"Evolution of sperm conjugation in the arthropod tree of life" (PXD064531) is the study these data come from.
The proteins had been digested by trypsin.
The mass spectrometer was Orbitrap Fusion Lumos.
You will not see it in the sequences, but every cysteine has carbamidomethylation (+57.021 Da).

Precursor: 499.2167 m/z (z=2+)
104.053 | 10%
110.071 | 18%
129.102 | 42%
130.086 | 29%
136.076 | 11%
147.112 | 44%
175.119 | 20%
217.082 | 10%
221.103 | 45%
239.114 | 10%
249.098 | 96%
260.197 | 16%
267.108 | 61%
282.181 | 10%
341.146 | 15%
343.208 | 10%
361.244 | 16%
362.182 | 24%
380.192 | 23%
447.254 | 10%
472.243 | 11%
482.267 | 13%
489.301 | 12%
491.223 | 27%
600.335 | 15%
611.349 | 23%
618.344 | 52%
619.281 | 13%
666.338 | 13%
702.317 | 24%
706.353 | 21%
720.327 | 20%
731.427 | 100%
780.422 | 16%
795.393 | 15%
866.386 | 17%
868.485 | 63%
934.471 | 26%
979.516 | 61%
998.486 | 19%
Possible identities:
* MCCVVNSK - 90%
PTMs: only the fixed ones
Elemental formula: C38H68N12O13S3
Precursor mass error: -0.2 ppm
Share of listed intensity explained: 16%
Protein: Tetratricopeptide repeat protein 18 (g.25159, A0A1B6GW01)
Protein positions: 662-669
Measured neutral mass: 996.419 Da
What each peak is: immonium M 104.053, y1-18 129.102, y1-17 130.086, y1 147.112, y4 447.254, y6 706.353, y7 866.386
Another precursor seems to contribute: EHIEQTLK/2 at m/z 499.27, with y2 260.197, b2 267.108, y3 361.244, b3 380.192, y4 489.301, y5 618.344, y6 731.427, y7 868.485